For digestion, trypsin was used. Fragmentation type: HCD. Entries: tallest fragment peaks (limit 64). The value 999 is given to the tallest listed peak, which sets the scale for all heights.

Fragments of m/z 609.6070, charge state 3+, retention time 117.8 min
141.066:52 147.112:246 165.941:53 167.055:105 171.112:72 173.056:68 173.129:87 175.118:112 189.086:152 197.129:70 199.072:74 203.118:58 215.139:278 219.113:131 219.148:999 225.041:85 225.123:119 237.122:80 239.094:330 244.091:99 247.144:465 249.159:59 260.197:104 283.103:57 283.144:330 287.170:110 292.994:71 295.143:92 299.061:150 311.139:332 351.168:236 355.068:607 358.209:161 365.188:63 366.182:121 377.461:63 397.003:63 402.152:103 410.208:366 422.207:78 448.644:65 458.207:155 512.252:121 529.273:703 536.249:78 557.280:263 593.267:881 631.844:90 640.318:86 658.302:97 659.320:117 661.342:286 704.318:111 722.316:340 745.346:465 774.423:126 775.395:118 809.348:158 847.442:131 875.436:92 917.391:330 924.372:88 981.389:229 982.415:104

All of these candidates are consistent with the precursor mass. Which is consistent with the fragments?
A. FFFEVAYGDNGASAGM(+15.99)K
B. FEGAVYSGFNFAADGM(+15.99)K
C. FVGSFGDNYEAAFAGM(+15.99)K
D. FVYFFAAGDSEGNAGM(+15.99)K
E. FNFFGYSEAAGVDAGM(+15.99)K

D. Matches among the b and y ions: 4 for A, 2 for B, 5 for C, 13 for D and 3 for E.

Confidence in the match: firm, 99%
Assignments: 147.11 y1; 219.15 a2; 244.09 internal AGD; 247.14 b2; 287.17 y3-CH4SO; 351.17 y3; 358.21 y4-CH4SO; 366.18 internal FFA; 410.21 b3; 422.21 y4; 458.21 internal YFF; 529.27 y6-CH4SO; 536.25 y5; 557.28 b4; 593.27 y6; 722.32 y7; 745.35 y8-CH4SO; 775.40 b6; 809.35 y8; 917.39 y10-CH4SO; 924.37 y9; 981.39 y10